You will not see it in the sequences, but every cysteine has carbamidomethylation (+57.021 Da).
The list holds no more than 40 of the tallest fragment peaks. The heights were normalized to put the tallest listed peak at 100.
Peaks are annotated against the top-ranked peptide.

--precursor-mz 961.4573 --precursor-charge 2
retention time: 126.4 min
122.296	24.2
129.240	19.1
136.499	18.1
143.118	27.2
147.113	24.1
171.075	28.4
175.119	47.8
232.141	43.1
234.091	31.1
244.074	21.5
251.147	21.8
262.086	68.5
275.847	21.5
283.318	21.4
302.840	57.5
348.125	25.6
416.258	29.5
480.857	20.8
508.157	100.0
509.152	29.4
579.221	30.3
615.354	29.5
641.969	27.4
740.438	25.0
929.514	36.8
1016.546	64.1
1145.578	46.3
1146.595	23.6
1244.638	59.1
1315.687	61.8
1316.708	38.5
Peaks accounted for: y1 at 175.119, y2 at 232.141, y4 at 416.258, y6 at 615.354, y9 at 929.514, y10 at 1016.546, y11 at 1145.578, y12 at 1244.638, y13 at 1315.687, b2 at 262.086, b4 at 508.157, b2-H2O at 244.074, a2 at 234.091
Matches:
1. CTMDVAVESSNLAQAIGR - firm
Modified residues: only the fixed ones; Molecular formula: C77H132N24O29S2; Species: Proteus mirabilis; Observed mass: 1920.900 Da; Order not fixed by the main ion series: C1-T2, M3-D4, S10-L12, A13-Q14, A15-I16

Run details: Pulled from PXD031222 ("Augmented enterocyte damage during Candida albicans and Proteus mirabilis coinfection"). Organisms in this study: Candida albicans and Proteus mirabilis HI4320. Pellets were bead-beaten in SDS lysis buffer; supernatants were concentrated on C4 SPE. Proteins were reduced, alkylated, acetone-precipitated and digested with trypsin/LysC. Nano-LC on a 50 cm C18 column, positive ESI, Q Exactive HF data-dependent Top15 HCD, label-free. Sample conditions: strain: HI4320; medium: KBM cell culture medium; treatment: none (unconditioned medium); time: 5 h. The digest was prepared with trypsin. Acquisition instrument: Q Exactive HF.